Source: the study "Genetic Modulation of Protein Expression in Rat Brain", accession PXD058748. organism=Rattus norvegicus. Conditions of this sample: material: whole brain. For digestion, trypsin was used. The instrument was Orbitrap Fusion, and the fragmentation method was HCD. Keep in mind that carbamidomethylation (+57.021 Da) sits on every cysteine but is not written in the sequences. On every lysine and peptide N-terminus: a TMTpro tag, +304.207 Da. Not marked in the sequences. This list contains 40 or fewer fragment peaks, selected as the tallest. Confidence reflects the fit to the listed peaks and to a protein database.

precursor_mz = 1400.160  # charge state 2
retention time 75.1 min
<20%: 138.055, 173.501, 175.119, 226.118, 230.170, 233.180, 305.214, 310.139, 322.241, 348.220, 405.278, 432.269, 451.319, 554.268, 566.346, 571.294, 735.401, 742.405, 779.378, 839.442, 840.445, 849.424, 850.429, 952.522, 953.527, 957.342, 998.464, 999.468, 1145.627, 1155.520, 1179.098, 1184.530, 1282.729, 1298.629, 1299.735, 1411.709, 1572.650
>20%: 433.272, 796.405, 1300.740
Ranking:
  QPPDSGPMCDLLWSDPQPQNGR	good
Calculated monoisotopic mass: 2798.3077 Da
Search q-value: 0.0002
Stretches of unproven order: P2-D4, S5-W13, S14-D15, P16-Q17, P18-G21
Assigned peaks:
175.12 → y1
571.29 → y5
796.41 → y7
998.46 → y9
433.27 → b1
742.41 → b4
554.27 → y5-17
779.38 → y7-17
405.28 → a1
226.12 → internal PQ
310.14 → internal PPD
305.21 → whole tag